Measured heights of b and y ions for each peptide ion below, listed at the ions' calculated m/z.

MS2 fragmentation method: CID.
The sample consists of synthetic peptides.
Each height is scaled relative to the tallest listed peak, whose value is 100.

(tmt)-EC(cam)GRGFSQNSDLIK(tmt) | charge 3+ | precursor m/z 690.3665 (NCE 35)
359.2128=10[b1] 366.6866=7[b4++] 376.2757=42[y1] 395.1974=2[b5++] 468.7316=1[b6++] 489.3598=33[y2] 512.2476=2[b7++] 519.2435=5[b2]
567.3218=2[y8++] 576.2649=11[b3] 602.4438=84[y3] 633.2983=10[b9++] 640.8560=1[y9++] 669.3668=39[y10++] 676.8144=6[b10++] 717.4708=18[y4]
732.3660=2[b4] 734.3278=100[b11++] 747.4173=1[y11++] 775.9280=6[y12++] 790.8699=31[b12++] 804.5028=12[y5] 847.4119=32[b13++] 855.9434=27[y13++]
918.5458=8[y6] 936.4559=1[b6] 1046.6044=1[y7] 1133.6364=2[y8] 1151.5465=1[b8] 1337.7262=2[y10] 1467.6484=2[b11] 1693.8165=1[b13]

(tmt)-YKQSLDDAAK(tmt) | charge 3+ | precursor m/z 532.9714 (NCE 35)
317.1921=1[y4++] 325.1972=3[b3++] 368.7132=4[b4++] 374.7056=1[y5++] 376.2757=78[y1] 393.2336=2[b1] 425.2552=25[b5++] 431.2476=5[y6++]
447.3128=100[y2] 474.7636=8[y7++] 482.7687=44[b6++] 518.3500=47[y3] 521.3285=35[b2] 538.7929=2[y8++] 540.2822=9[b7++] 575.8007=73[b8++]
602.8404=26[y9++] 611.3193=55[b9++] 633.3769=29[y4] 649.3871=15[b3] 736.4191=7[b4] 748.4039=48[y5] 849.5032=3[b5] 861.4879=3[y6]
948.5200=1[y7] 964.5301=1[b6]

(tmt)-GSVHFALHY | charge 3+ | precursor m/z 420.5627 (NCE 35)
182.0812=21[y1] 305.6791=90[b4++] 319.1401=15[y2] 325.6685=3[y5++] 374.2237=6[b2] 379.2133=58[b5++] 394.1979=30[y6++] 432.2242=6[y3]
443.7321=1[y7++] 471.2740=62[b7++] 473.2921=100[b3] 487.2481=2[y8++] 503.2613=24[y4] 539.8034=86[b8++] 610.3510=13[b4] 650.3297=64[y5]
757.4194=1[b5] 787.3886=1[y6] 828.4565=3[b6] 941.5406=14[b7]

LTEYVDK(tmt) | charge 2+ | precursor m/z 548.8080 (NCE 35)
215.1390=5[b2] 344.1816=6[b3] 376.2757=31[y1] 377.2209=6[y4++] 441.7422=11[y5++] 491.3027=100[y2] 492.2660=25[y6++] 507.2449=21[b4]
590.3711=47[y3] 606.3134=33[b5] 721.3403=10[b6] 753.4344=29[y4] 882.4770=13[y5]

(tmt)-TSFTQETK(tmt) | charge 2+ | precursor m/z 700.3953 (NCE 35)
331.2179=30[b1] 367.7159=1[y4++] 376.2757=56[y1] 418.2499=32[b2] 477.3234=100[y2] 535.2900=8[y7++] 565.3184=40[b3] 606.3660=39[y3]
666.3660=42[b4] 734.4246=39[y4] 794.4246=42[b5] 835.4723=81[y5] 923.4672=84[b6] 982.5406=44[y6] 1024.5149=27[b7] 1069.5728=78[y7]

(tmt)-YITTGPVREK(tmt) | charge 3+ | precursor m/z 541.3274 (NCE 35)
188.6415=3[y1++] 331.2133=3[y3++] 376.2757=41[y1] 380.7476=3[y4++] 393.2336=39[b1] 429.2740=9[y5++] 457.7847=20[y6++] 505.3183=72[y2]
506.3176=52[b2] 508.3085=26[y7++] 558.8323=53[y8++] 607.3653=20[b3] 615.3744=100[y9++] 623.8533=19[b9++] 661.4194=4[y3] 708.4130=21[b4]
760.4879=2[y4] 765.4344=70[b5] 857.5406=3[y5] 914.5621=3[y6] 961.5556=10[b7] 1015.6097=3[y7] 1116.6575=4[y8] 1117.6567=3[b8]

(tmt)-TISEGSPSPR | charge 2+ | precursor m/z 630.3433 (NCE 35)
272.1717=8[y2] 331.2179=31[b1] 359.2037=2[y3] 444.3019=26[b2] 456.2565=20[y4] 531.3340=21[b3] 543.2885=7[y5] 600.3100=100[y6]
660.3766=63[b4] 717.3980=15[b5] 729.3526=12[y7] 804.4301=59[b6] 816.3846=51[y8] 901.4828=2[b7] 929.4687=39[y9] 988.5148=45[b8]
1085.5676=8[b9]

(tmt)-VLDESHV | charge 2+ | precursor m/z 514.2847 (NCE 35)
255.1452=18[y2] 329.2386=3[b1] 342.1772=31[y3] 350.1690=2[y6++] 442.3227=51[b2] 455.7452=100[b6++] 471.2198=30[y4] 557.3496=61[b3]
586.2467=8[y5] 686.3922=58[b4] 699.3308=3[y6] 773.4243=78[b5] 910.4832=2[b6]

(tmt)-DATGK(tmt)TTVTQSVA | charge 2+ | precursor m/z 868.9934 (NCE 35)
345.1971=8[b1] 416.2343=4[b2] 517.2819=6[b3] 567.3320=13[b7++] 574.3034=1[b4] 616.8661=23[b8++] 667.3900=19[b9++] 731.4193=67[b10++]
774.9353=100[b11++] 806.4254=3[y8] 824.4695=65[b12++] 931.5613=5[b5] 1032.6090=3[b6] 1133.6566=4[b7] 1163.6833=1[y9] 1220.7048=4[y10]
1232.7251=12[b8] 1321.7524=3[y11] 1333.7727=4[b9] 1392.7896=11[y12] 1461.8313=1[b10]

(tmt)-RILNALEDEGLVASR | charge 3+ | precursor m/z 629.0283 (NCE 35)
262.1510=3[y2] 273.1739=2[y5++] 301.6847=6[y6++] 306.7234=2[b3++] 333.1881=5[y3] 363.7448=10[b4++] 366.2060=2[y7++] 386.2713=6[b1]
399.2634=18[b5++] 423.7194=2[y8++] 432.2565=14[y4] 455.8054=28[b6++] 488.2407=6[y9++] 499.3554=5[b2] 520.3267=47[b7++] 545.3406=8[y5]
577.8402=100[b8++] 580.3013=5[y11++] 602.3621=43[y6] 612.4395=25[b3] 637.3228=3[y12++] 642.3615=16[b9++] 670.8722=15[b10++] 693.8648=5[y13++]
726.4824=5[b4] 727.4142=27[b11++] 731.4046=35[y7] 750.4069=3[y14++] 776.9484=8[b12++] 797.5195=12[b5] 812.4670=10[b13++] 846.4316=29[y8]
855.9830=29[b14++] 910.6036=8[b6] 975.4742=17[y9] 1039.6461=2[b7] 1088.5582=3[y10] 1154.6731=2[b8]

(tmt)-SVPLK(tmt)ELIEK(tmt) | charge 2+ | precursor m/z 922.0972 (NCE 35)
317.2022=17[b1] 376.2757=24[y1] 416.2707=28[b2] 492.3363=2[b5++] 505.3183=21[y2] 513.3234=1[b3] 556.8576=7[b6++] 609.3971=6[y6++]
613.3997=10[b7++] 618.4024=16[y3] 626.4075=4[b4] 669.9417=11[b8++] 714.4655=100[y8++] 731.4865=22[y4] 734.4630=17[b9++] 763.9998=34[y9++]
860.5291=17[y5] 983.6653=14[b5] 1112.7080=21[b6] 1217.7870=9[y6] 1225.7920=18[b7] 1330.8710=3[y7] 1338.8761=19[b8] 1427.9238=79[y8]
1467.9187=29[b9] 1526.9922=7[y9]